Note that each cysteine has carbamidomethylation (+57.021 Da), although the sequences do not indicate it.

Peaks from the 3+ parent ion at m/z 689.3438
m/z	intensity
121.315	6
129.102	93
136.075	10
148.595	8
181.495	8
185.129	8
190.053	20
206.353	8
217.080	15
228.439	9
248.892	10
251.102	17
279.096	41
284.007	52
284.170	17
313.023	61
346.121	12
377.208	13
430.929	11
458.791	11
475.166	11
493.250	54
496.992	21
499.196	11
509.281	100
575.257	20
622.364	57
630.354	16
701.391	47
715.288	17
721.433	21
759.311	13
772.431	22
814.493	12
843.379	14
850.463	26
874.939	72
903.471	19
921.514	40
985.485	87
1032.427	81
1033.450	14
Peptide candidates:
  [Acetyl]-M[Oxidation]KPGATGESDLAEVLPQHK (prob. 99%)
Modified residues: acetylation on the N-terminus and oxidation on M1; Molecular formula: C88H144N24O31S; Bond coverage: 8 of 18; Protein's organism: Homo sapiens; Measured neutral mass: 2065.010 Da; Order taken from the database: P3-D10, A12-E13, P16-Q17, H18-K19
Fragment annotation: {"y1-H2O": 129.10, "b1": 190.05, "y2": 284.17, "y4": 509.28, "y5": 622.36, "y6": 721.43, "y17++": 874.94, "y8": 921.51, "b10": 1032.43}

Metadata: Sample from Homo sapiens. enzyme=trypsin. Acquired with HCD fragmentation.